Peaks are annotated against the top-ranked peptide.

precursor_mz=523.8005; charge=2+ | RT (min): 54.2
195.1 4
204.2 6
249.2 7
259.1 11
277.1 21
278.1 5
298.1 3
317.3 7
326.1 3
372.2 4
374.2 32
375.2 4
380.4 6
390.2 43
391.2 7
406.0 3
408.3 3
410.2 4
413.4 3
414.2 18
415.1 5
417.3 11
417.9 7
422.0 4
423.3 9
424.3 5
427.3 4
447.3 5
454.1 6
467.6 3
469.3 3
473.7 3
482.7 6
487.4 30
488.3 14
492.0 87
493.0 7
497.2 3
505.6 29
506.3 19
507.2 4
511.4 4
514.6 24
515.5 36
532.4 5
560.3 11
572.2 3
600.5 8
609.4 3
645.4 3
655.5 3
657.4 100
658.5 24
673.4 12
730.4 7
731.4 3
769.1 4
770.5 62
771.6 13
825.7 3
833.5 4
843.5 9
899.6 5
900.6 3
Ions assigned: 204.2 = y(2)+, 249.2 = a(2)+, 259.1 = b(2)-H2O+, 277.1 = b(2)+, 317.3 = y(3)+, 372.2 = b(3)-H2O+, 374.2 = y(4)+, 375.2 = y(4)+ iso1, 390.2 = b(3)+, 391.2 = b(3)+ iso1, 447.3 = b(4)+, 469.3 = y(5)-H2O+, 487.4 = y(5)+, 514.6 = precursor-H2O++, 560.3 = b(5)+, 600.5 = y(6)+, 657.4 = y(7)+, 658.5 = y(7)+ iso1, 673.4 = b(6)+, 730.4 = b(7)+, 731.4 = b(7)+ iso1, 770.5 = y(8)+, 771.6 = y(8)+ iso1, 843.5 = b(8)+, 899.6 = y(9)+
Putative peptide: M[Oxidation]EIGLIGLGK
Certainty: 99%
Mods: oxidation on M1 | Theoretical neutral mass: 1045.5842 Da | Bonds covered: 8 of 9 | Source protein: 6-phosphogluconate dehydrogenase (HDF16_003972, A0A7W7ZGL0) | Residues: 1-10 | Residues the ladder does not order: G9-K10

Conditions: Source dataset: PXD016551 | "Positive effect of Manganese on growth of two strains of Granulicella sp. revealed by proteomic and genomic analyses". The biological source of the sample is Granulicella sp. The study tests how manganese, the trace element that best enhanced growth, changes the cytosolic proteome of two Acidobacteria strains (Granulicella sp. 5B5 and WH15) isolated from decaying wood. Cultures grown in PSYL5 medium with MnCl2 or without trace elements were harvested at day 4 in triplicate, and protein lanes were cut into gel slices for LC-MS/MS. The sample: strain: WH15; genome: CP042596; material: cells (cytosolic protein extract); time: day 4 of growth; medium: PSYL5 medium. Enzyme used for proteolysis: trypsin. Note that the data were acquired on LTQ Orbitrap Velos with CID fragmentation. Low-resolution MS/MS; allow 0.5 m/z on fragment masses.